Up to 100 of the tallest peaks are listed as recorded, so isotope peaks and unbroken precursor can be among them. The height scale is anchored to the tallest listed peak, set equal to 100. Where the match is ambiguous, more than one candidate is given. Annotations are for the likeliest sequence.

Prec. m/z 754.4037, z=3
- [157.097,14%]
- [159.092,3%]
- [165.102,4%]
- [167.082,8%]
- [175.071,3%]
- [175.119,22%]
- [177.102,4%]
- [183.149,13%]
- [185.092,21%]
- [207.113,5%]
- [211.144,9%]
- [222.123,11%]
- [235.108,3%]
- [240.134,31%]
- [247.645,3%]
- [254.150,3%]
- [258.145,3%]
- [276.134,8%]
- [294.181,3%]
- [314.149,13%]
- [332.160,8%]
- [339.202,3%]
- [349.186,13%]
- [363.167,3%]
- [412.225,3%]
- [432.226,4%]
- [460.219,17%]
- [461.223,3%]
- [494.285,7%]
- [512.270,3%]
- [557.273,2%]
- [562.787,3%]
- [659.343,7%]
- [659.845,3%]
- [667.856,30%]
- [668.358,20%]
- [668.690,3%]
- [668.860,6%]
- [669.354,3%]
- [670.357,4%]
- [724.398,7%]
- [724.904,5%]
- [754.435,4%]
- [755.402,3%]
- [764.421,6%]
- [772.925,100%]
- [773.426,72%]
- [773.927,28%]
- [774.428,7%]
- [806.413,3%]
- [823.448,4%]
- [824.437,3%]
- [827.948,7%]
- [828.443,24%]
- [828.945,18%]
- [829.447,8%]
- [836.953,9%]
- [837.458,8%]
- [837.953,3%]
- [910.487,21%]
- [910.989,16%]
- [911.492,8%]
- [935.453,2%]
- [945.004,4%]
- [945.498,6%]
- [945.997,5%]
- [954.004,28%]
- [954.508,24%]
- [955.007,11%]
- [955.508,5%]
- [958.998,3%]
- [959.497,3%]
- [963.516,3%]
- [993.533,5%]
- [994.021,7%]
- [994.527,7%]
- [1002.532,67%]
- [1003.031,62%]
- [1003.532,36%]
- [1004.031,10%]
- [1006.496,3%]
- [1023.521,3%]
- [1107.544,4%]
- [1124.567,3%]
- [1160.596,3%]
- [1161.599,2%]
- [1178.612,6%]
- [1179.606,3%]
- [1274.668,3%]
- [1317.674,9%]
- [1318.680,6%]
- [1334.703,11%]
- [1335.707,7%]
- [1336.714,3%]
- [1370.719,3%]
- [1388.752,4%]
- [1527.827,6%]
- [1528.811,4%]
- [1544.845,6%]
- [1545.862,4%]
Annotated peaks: y1 = 175.12 | y3 = 494.29 | y3²⁺ = 247.65 | y6 = 823.45 | y6²⁺ = 412.23 | y8 = 1023.52 | y8²⁺ = 512.27 | y9 = 1124.57 | y9²⁺ = 562.79 | y11 = 1334.70 | y11²⁺ = 667.86 | y12²⁺ = 724.40 | y13 = 1544.85 | y13²⁺ = 772.93 | y14²⁺ = 836.95 | y15²⁺ = 910.49 | y16²⁺ = 954.00 | y17²⁺ = 1002.53 | y17³⁺ = 668.69 | b2 = 258.15 | y6-NH3 = 806.41 | y7-NH3 = 935.45 | y8-NH3 = 1006.50 | y9-NH3 = 1107.54 | y11-NH3 = 1317.67 | y11-NH3²⁺ = 659.34 | y13-NH3 = 1527.83 | y14-H2O²⁺ = 827.95 | y14-NH3²⁺ = 828.44 | y16-H2O²⁺ = 945.00 | y16-NH3²⁺ = 945.50 | y17-H2O²⁺ = 993.53 | y17-NH3²⁺ = 994.02 | b2-H2O = 240.13 | int. PS-CO = 157.10 | int. PS-H2O = 167.08 | int. PL-CO = 183.15 | int. PS = 185.09 | int. SF-CO = 207.11 | int. PL = 211.14 | int. SF = 235.11 | int. FQ = 276.13 | int. PSF-H2O = 314.15 | int. PSF = 332.16 | int. QPL = 339.20 | int. SFQ = 363.17 | int. PSFQ = 460.22 | int. PSFQP = 557.27 | int. PSFQPL = 670.36 | int. PSFQ+i = 461.22 | y11-NH3²⁺+i = 659.85 | y11²⁺+i = 668.36 | y11²⁺+2i = 668.86 | y12²⁺+i = 724.90 | y13²⁺+i = 773.43 | y13²⁺+2i = 773.93 | y13²⁺+3i = 774.43 | y14-NH3²⁺+i = 828.95 | y14-NH3²⁺+2i = 829.45 | y14²⁺+i = 837.46 | y14²⁺+2i = 837.95 | y15²⁺+i = 910.99 | y15²⁺+2i = 911.49 | y16-NH3²⁺+i = 946.00 | y16²⁺+i = 954.51 | y16²⁺+2i = 955.01 | y16²⁺+3i = 955.51 | y17-NH3²⁺+i = 994.53 | y17²⁺+i = 1003.03 | y17²⁺+2i = 1003.53 | y17²⁺+3i = 1004.03 | y11-NH3+i = 1318.68 | y11+i = 1335.71 | y11+2i = 1336.71
Match: EKPSFQPLPLTAESLEYRR (99%)
PTMs: none | Formula: C102H161N27O31 | Calculated monoisotopic mass: 2260.1852 Da | Error: +1.8 ppm | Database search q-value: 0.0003 | Protein: Protein SSD1 (SSD1, P24276) | Organism: Saccharomyces cerevisiae | Precursor neutral mass: 2260.189 Da | Order not fixed by the main ion series: E1-K2, P9-L10, A12-E13, S14-E16, Y17-R18

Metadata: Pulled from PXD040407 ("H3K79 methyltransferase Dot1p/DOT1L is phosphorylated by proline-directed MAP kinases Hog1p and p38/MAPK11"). The sample was prepared from Saccharomyces cerevisiae. Digestion of the proteins employed trypsin. The experiment used Q Exactive HF as its mass spectrometer.